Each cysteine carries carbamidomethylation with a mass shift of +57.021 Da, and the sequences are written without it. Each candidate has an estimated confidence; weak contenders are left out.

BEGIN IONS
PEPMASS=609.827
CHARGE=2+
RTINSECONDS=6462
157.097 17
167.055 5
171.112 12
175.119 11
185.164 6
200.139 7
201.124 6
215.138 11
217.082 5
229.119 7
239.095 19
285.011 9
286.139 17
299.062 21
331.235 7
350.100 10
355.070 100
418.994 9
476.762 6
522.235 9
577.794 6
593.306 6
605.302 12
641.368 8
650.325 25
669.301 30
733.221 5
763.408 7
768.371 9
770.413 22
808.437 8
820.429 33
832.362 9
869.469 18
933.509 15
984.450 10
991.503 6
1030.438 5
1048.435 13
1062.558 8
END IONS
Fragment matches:
175.119,y1 +R
593.306,y5
650.325,y6 +G
763.408,y7 +L
820.429,y8 +G
933.509,y9 +I
1062.558,y10 +E
157.097,b2 +GV
286.139,b3 +E
Call: GVEIGLGFEAAR
Confidence: confident, 99%
Modified residues: none
Formula: C54H87N15O17
Backbone bonds with an ion: 7 of 11
Species: Aquifex aeolicus
Likely co-fragmented peptide: GLDTYFEM(ox)AR/2 at m/z 609.78, with b2 171.112, y4 522.235, y5 669.301, y6 832.362, y8 1048.435

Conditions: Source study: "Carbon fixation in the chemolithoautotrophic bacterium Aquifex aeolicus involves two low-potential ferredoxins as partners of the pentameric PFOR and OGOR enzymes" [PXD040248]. Taxonomy: Aquifex aeolicus. Experimental condition: strain: VF5; material: cells; medium: SME mineral medium with H2/CO2 and thiosulfate; time: late exponential phase; extract: soluble fraction. Cleaved with trypsin. The peptide ions were fragmented by HCD; the mass spectrometer was Q Exactive.